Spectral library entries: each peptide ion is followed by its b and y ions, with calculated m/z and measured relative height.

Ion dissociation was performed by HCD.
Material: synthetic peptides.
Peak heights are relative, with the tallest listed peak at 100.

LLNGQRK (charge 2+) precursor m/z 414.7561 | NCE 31
    147.113 <100> [y1+]
    341.703 <14> [b6++]
    358.214 <89> [y6++]
    431.272 <69> [y3+]
    602.337 <18> [y5+]
    715.421 <45> [y6+]

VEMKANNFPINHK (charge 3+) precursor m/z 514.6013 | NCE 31
    147.113 <12> [y1+]
    229.118 <26> [b2+]
    284.172 <10> [y2+]
    304.679 <17> [y5++]
    360.159 <1> [b3+]
    378.214 <2> [y6++]
    394.192 <5> [b7++]
    398.215 <11> [y3+]
    488.254 <2> [b4+]
    511.299 <9> [y4+]
    527.775 <3> [y9++]
    591.823 <9> [y10++]
    608.352 <100> [y5+]
    657.343 <21> [y11++]
    673.334 <4> [b6+]
    698.346 <2> [b12++]
    721.864 <13> [y12++]
    755.420 <6> [y6+]
    787.377 <29> [b7+]
    869.463 <2> [y7+]
    934.445 <2> [b8+]
    983.506 <3> [y8+]
    1054.543 <5> [y9+]

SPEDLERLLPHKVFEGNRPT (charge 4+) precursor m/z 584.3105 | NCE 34
    120.066 <45> [y1+]
    185.092 <32> [b2+]
    217.118 <54> [y2+]
    410.701 <8> [y7++]
    414.198 <10> [b7++]
    470.740 <8> [b8++]
    524.283 <28> [y9++]
    544.284 <38> [y5+]
    555.318 <6> [y14+++]
    575.809 <18> [b10++]
    636.027 <11> [y16+++]
    641.339 <38> [y11++]
    673.326 <38> [y6+]
    674.369 <32> [y17+++]
    708.386 <8> [b12++]
    717.383 <71> [y18+++]
    749.734 <35> [y19+++]
    820.395 <100> [y7+]
    919.463 <67> [y8+]
    1047.558 <12> [y9+]
    1053.557 <7> [b9+]

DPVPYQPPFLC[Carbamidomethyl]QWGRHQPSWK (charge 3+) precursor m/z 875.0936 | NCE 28
    147.113 <2> [y1+]
    213.087 <20> [b2+]
    312.155 <22> [b3+]
    409.208 <2> [b4+]
    517.277 <10> [y4+]
    700.330 <5> [b6+]
    782.394 <2> [y6+]
    865.423 <2> [y13++]
    913.949 <8> [y14++]
    962.475 <100> [y15++]
    1026.505 <10> [y16++]
    1108.036 <6> [y17++]
    1156.563 <85> [y18++]
    1206.097 <4> [y19++]

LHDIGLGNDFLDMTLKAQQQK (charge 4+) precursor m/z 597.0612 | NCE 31
    147.113 <9> [y1+]
    240.134 <2> [b4++]
    251.150 <19> [b2+]
    268.645 <1> [b5++]
    275.171 <7> [y2+]
    301.666 <1> [y5++]
    325.187 <1> [b6++]
    353.698 <1> [b7++]
    365.714 <4> [y6++]
    366.177 <25> [b3+]
    403.230 <5> [y3+]
    410.719 <1> [b8++]
    422.256 <5> [y7++]
    435.239 <1> [y11+++]
    468.233 <11> [b9++]
    472.780 <16> [y8++]
    479.261 <13> [b4+]
    531.289 <7> [y4+]
    536.283 <66> [b5+]
    538.300 <37> [y9++]
    541.767 <1> [b10++]
    595.814 <93> [y10++]
    602.326 <31> [y5+]
    649.367 <42> [b6+]
    652.356 <100> [y11++]
    704.358 <1> [b19+++]
    706.388 <19> [b7+]
    725.890 <37> [y12++]
    730.421 <23> [y6+]
    783.403 <22> [y13++]
    820.431 <5> [b8+]
    840.425 <4> [y14++]
    843.505 <12> [y7+]
    868.935 <7> [y15++]
    935.458 <17> [b9+]
    944.552 <12> [y8+]
    1075.593 <5> [y9+]
    1082.526 <4> [b10+]
    1190.620 <7> [y10+]
    1303.704 <2> [y11+]

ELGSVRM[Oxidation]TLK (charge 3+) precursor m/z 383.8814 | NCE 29
    147.113 <33> [y1+]
    243.134 <1> [b2+]
    260.197 <5> [y2+]
    332.694 <6> [y5++]
    382.228 <14> [y6++]
    425.744 <13> [y7++]
    454.255 <100> [y8++]
    508.280 <1> [y4+]
    510.797 <6> [y9++]

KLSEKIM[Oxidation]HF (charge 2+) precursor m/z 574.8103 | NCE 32
    166.086 <11> [y1+]
    242.186 <23> [b2+]
    303.145 <61> [y2+]
    450.181 <25> [y3+]
    454.221 <11> [y7++]
    458.261 <13> [b4+]
    492.271 <33> [b8++]
    510.763 <11> [y8++]
    563.265 <9> [y4+]
    691.360 <15> [y5+]
    699.440 <7> [b6+]
    820.402 <13> [y6+]
    846.475 <11> [b7+]
    907.434 <100> [y7+]
    1020.518 <42> [y8+]

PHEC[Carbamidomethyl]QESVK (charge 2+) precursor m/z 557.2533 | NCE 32
    147.113 <59> [y1+]
    235.119 <40> [b2+]
    364.162 <14> [b3+]
    508.727 <100> [y8++]
    750.345 <10> [y6+]
    868.325 <12> [b7+]
    879.388 <65> [y7+]
    967.394 <8> [b8+]

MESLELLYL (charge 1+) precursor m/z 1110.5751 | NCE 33
    261.090 <98> [b2+]
    295.165 <35> [y2+]
    348.122 <100> [b3+]
    461.206 <42> [b4+]
    590.249 <68> [b5+]
    703.333 <37> [b6+]
    816.417 <7> [b7+]

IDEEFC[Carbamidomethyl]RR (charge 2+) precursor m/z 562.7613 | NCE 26
    175.119 <5> [y1+]
    229.118 <4> [b2+]
    319.663 <7> [y4++]
    358.161 <2> [b3+]
    384.185 <10> [y5++]
    448.706 <100> [y6++]
    487.203 <2> [b4+]
    491.251 <1> [y3+]
    506.219 <5> [y7++]
    638.319 <1> [y4+]
    950.404 <3> [b7+]

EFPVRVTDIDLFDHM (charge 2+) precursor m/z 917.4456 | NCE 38
    277.118 <12> [b2+]
    287.117 <81> [y2+]
    402.144 <30> [y3+]
    473.239 <10> [b4+]
    549.213 <9> [y4+]
    662.297 <13> [y5+]
    842.920 <9> [b14++]
    944.484 <68> [b8+]
    1172.595 <100> [b10+]
    1285.679 <17> [b11+]
    1432.747 <12> [b12+]
    1547.774 <43> [b13+]